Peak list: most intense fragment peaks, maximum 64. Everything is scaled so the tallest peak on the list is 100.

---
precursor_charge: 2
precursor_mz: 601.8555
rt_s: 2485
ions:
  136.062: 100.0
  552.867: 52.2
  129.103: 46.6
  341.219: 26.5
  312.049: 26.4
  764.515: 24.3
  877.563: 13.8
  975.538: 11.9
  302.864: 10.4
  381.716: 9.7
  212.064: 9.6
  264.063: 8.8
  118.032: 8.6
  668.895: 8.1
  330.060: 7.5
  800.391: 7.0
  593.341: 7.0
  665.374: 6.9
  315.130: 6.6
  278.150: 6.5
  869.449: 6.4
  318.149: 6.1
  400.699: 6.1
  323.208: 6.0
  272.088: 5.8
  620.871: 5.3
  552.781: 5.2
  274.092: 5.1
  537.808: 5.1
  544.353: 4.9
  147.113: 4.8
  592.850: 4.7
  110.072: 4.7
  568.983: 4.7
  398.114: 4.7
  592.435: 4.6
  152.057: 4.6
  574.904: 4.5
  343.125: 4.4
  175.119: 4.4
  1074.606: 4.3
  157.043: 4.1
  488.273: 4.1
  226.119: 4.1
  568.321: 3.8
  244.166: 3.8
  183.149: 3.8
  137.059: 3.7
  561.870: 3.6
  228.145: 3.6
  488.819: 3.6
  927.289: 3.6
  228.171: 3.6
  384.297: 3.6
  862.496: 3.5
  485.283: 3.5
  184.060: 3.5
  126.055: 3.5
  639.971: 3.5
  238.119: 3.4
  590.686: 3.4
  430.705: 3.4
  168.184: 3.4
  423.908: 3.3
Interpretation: KVAIIRT[+79.9663]PPK
Match probability: 0.98
Precursor mass error: +1.4 ppm; Cleavages seen: 5 of 9; Protein: Microtubule-associated protein 2 (MAP2, P11137); Protein positions: 1643-1652
Fragment matches: 552.867: precursor-H3PO4^2 | 129.103: y_1-H2O | 341.219: y_3 | 764.515: b_7-H3PO4 | 877.563: y_8-H3PO4 | 975.538: y_8 | 593.341: precursor-NH3^2 | 323.208: y_3-H2O | 537.808: y_9^2 | 147.113: y_1 | 592.850: precursor-H2O^2 | 1074.606: y_9 | 488.273: y_8^2 | 244.166: y_2 | 488.819: y_9-H3PO4^2 | 228.171: b_2 | 862.496: b_7

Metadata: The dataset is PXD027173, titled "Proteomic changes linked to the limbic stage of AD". Sample origin: Homo sapiens. Postmortem brain regions affected in the limbic stage of Alzheimer's disease (Braak III-IV) were compared with control brains by global proteomics, acetylation stoichiometry and phosphoproteomics. The regions are total hippocampus, CA1, entorhinal cortex and perirhinal cortex. Only 7 runs are deposited here, all from Alzheimer's disease tissue, mostly phosphoproteome runs. Recorded for this sample: material: brain tissue, entorhinal cortex; clinical group: Alzheimer's disease (Braak stage III-IV); extract: Fe(III)-IMAC phosphopeptide enrichment. Proteolysis was carried out with trypsin. Acquired on Q Exactive HF with HCD.